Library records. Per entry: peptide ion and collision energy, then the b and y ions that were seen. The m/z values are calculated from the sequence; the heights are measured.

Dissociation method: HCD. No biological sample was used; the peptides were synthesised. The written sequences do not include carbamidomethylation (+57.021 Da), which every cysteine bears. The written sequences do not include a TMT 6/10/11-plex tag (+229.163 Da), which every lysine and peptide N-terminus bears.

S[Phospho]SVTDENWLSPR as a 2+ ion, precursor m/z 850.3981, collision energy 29
175.119 = 230 y1
272.172 = 490 y2
359.204 = 420 y3
397.169 = 500 b1
472.288 = 170 y4
583.269 = 190 b3
658.367 = 140 y5
772.410 = 340 y6
799.344 = 470 b5
901.453 = 999 y7
928.386 = 150 b6
1016.480 = 190 y8
1042.429 = 150 b7
1117.527 = 320 y9
1216.596 = 180 y10
1228.508 = 90 b8
1303.628 = 490 y11

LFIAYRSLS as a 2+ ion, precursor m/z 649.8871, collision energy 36
219.134 = 90 y2
343.254 = 879 b1
462.267 = 80 y4
490.323 = 579 b2
497.308 = 759 b6++
540.824 = 529 b7++
597.366 = 440 b8++
603.407 = 609 b3
625.330 = 120 y5
674.444 = 999 b4
696.367 = 280 y6
809.452 = 350 y7
837.507 = 280 b5
956.520 = 899 y8

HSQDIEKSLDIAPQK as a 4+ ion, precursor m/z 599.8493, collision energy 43
184.118 = 40 b1++
227.634 = 30 b2++
252.671 = 20 y2++
291.664 = 160 b3++
301.197 = 639 y3++
336.716 = 20 y4++
349.177 = 999 b4++
367.229 = 320 b1
376.276 = 929 y1
405.719 = 90 b5++
432.915 = 150 b7+++
454.261 = 150 b2
461.926 = 50 b8+++
470.240 = 60 b6++
504.334 = 579 y2
582.320 = 90 b3
599.337 = 260 b12+++
601.387 = 969 y3
648.869 = 100 b7++
672.424 = 110 y4
692.385 = 110 b8++
697.347 = 470 b4
748.927 = 40 b9++
806.441 = 729 b10++
810.431 = 60 b5
898.501 = 20 b12++
900.535 = 20 y6
939.473 = 40 b6

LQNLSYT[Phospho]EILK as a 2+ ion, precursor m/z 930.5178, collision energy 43
343.254 = 999 b1
376.276 = 899 y1
471.313 = 589 b2
489.360 = 430 y2
585.356 = 789 b3
602.444 = 180 y3
698.440 = 360 b4
731.486 = 120 y4
785.472 = 290 b5
948.535 = 80 b6

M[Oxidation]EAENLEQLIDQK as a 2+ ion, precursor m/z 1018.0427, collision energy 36
376.276 = 285 y1
377.206 = 65 b1
504.334 = 999 y2
506.248 = 78 b2
577.285 = 52 b3
619.361 = 389 y3
706.328 = 65 b4
732.445 = 221 y4
820.371 = 91 b5
845.529 = 156 y5
933.455 = 52 b6
973.588 = 156 y6
1062.497 = 52 b7
1102.631 = 156 y7
1190.556 = 65 b8
1215.715 = 65 y8
1303.640 = 39 b9
1329.758 = 91 y9
1458.800 = 65 y10
1529.837 = 65 y11
1531.751 = 39 b11
1658.880 = 52 y12

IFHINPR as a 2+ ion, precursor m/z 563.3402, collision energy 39
175.119 = 699 y1
272.172 = 559 y2
318.682 = 50 y5++
343.254 = 749 b1
370.736 = 130 b4++
386.215 = 190 y3
392.217 = 60 y6++
427.758 = 400 b5++
476.284 = 30 b6++
490.323 = 759 b2
499.299 = 330 y4
627.382 = 999 b3
636.358 = 260 y5
783.426 = 739 y6
854.509 = 350 b5

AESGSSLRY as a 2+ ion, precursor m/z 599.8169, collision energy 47
182.081 = 100 y1
301.207 = 440 b1
338.182 = 90 y2
430.250 = 599 b2
451.266 = 100 y3
509.280 = 100 b8++
517.282 = 350 b3
574.303 = 739 b4
661.335 = 999 b5
748.367 = 819 b6
769.384 = 280 y7
861.452 = 220 b7

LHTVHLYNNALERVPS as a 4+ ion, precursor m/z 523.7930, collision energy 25
203.103 = 150 y2
350.703 = 80 y6++
386.222 = 10 y7++
403.231 = 50 b8+++
409.248 = 50 b5++
441.245 = 480 b9+++
458.272 = 80 y4
464.924 = 130 b10+++
465.790 = 70 b6++
547.321 = 70 b7++
587.315 = 729 y5
597.667 = 120 b13+++
604.343 = 340 b8++
630.690 = 200 b14+++
661.364 = 999 b9++
680.429 = 30 b4
696.883 = 519 b10++
700.399 = 709 y6
753.425 = 10 b11++
771.436 = 40 y7
817.488 = 10 b5

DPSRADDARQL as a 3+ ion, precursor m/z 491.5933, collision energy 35
132.102 = 30 y1
260.160 = 10 y2
343.195 = 70 b4++
345.197 = 999 b1
378.714 = 10 b5++
416.262 = 10 y3
436.227 = 190 b6++
442.250 = 20 b2
472.749 = 10 y8++
487.299 = 420 y4
493.741 = 579 b7++
516.265 = 10 y9++
529.259 = 110 b8++
564.791 = 969 y10++
602.326 = 120 y5
607.310 = 40 b9++
717.353 = 40 y6
788.390 = 60 y7

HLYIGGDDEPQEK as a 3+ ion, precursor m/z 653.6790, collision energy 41
240.660 = 30 b2++
317.192 = 20 y3++
322.192 = 80 b3++
365.718 = 150 y4++
367.229 = 869 b1
376.276 = 659 y1
378.734 = 20 b4++
407.245 = 20 b5++
480.313 = 999 b2
493.269 = 20 b7++
505.318 = 669 y2
550.782 = 10 b8++
633.377 = 410 y3
643.377 = 819 b3
730.430 = 460 y4
756.461 = 160 b4
813.482 = 50 b5
859.472 = 10 y5
870.503 = 20 b6
974.499 = 10 y6
985.530 = 60 b7
1100.557 = 150 b8
1229.600 = 20 b9

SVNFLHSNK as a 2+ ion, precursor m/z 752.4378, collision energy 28
317.202 = 210 b1
376.276 = 340 y1
416.271 = 360 b2
490.319 = 260 y2
530.314 = 370 b3
577.351 = 799 y3
594.340 = 120 y8++
677.382 = 470 b4
714.410 = 999 y4
790.466 = 889 b5
827.494 = 420 y5
927.525 = 380 b6
974.562 = 190 y6
1014.557 = 110 b7
1088.605 = 290 y7
1128.600 = 120 b8
1187.673 = 130 y8

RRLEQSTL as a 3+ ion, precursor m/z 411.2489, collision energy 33
132.102 = 999 y1
233.150 = 243 y2
271.690 = 128 b2++
328.232 = 38 b3++
386.271 = 51 b1
392.753 = 819 b4++
456.782 = 730 b5++
500.298 = 704 b6++
550.822 = 487 b7++